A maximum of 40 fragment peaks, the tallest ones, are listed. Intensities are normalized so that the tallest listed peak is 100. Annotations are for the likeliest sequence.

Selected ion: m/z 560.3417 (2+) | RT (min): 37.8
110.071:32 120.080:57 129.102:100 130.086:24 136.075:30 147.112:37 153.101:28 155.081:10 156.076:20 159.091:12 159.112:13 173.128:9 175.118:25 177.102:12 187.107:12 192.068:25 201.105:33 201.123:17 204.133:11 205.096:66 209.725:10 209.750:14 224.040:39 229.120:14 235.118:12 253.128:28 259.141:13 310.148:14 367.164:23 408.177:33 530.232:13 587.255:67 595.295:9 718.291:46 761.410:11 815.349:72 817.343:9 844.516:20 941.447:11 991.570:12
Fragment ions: Imm-F (120.080), y(1)-H2O+ (129.102), y(1)-NH3+ (130.086), y(1)+ (147.112), b(2)-NH3+ (259.141), b(7)+ (761.410), y(8)+ (844.516), y(9)+ (991.570)
Top candidate: KFTGVIDLVK (0.85)
Modifications: none | Elemental formula: C53H90N12O14 | Mass error: -1.0 ppm | Explained intensity: 26% | Cleavages seen: 4 of 9 | Precursor neutral mass: 1118.669 Da | Order not shown by the fragments: T3-D7, L8-V9

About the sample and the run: Peptides were generated by digestion with trypsin. The spectra were recorded on Q Exactive HF.